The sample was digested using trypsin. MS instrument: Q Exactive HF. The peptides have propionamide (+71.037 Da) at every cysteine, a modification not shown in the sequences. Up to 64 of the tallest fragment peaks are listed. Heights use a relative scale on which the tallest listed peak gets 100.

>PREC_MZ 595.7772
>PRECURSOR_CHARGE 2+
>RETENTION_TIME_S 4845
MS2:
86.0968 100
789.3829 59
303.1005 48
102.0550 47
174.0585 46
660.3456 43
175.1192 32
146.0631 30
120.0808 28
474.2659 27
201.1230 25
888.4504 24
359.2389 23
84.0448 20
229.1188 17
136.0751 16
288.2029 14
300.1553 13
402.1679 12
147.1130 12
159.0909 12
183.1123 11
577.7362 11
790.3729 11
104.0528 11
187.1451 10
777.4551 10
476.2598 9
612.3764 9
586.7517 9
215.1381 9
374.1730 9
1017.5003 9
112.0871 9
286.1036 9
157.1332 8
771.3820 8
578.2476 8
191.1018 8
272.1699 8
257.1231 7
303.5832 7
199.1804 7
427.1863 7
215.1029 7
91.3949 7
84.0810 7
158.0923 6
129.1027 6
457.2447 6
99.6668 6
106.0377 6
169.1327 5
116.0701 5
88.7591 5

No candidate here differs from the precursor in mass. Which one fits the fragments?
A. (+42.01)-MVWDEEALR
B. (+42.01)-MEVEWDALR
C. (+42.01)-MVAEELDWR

The answer is (+42.01)-MEVEWDALR, option B. b and y ions with a match: 5 for A, 11 for B and 3 for C.

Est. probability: 0.99
Identified fragments:
86.0968 immonium L/I
789.3829 y6
303.1005 b2
102.0550 immonium E
174.0585 b1
660.3456 y5
175.1192 y1
146.0631 a1
474.2659 y4
201.1230 int(EV-CO)
888.4504 y7
359.2389 y3
84.0448 immonium E-H2O
229.1188 int(EV)
288.2029 y2
300.1553 int(DAL)
402.1679 b3
159.0909 immonium W
104.0528 immonium M
374.1730 a3
1017.5003 y8
112.0871 immonium R-NH3
771.3820 y6-H2O
158.0923 y1-NH3
457.2447 y4-NH3